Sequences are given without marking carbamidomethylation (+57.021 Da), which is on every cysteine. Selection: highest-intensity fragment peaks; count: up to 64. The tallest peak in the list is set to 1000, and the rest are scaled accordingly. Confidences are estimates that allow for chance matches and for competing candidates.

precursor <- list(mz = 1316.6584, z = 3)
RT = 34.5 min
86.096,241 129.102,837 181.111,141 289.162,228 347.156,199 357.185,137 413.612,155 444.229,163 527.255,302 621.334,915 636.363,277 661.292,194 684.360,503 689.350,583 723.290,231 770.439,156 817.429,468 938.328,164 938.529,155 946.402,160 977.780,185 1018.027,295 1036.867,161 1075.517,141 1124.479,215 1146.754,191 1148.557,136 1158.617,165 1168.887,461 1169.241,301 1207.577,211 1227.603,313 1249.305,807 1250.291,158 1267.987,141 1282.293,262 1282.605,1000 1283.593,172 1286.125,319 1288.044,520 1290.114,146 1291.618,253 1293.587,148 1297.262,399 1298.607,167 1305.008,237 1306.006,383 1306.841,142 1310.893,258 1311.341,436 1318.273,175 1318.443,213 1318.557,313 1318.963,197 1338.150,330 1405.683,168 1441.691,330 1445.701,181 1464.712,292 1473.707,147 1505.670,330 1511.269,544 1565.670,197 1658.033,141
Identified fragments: immonium L/I at 86.096, b8-NH3^2 at 444.229, b11^2 at 621.334, y6 at 689.350, y7 at 817.429, y10 at 1158.617, b22^2 at 1227.603, y33^3 at 1249.305, b23-H2O^2 at 1282.605, b23^2 at 1291.618, y26-NH3^2 at 1464.712
Peptide call: SDLKPSLYVHTVATMGVNTEYFQHAVEIQGEVQTR, low, 60%
Precursor neutral mass: 3946.953 Da

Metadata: Digestion of the proteins employed trypsin. The technique used to fragment the peptides was CID.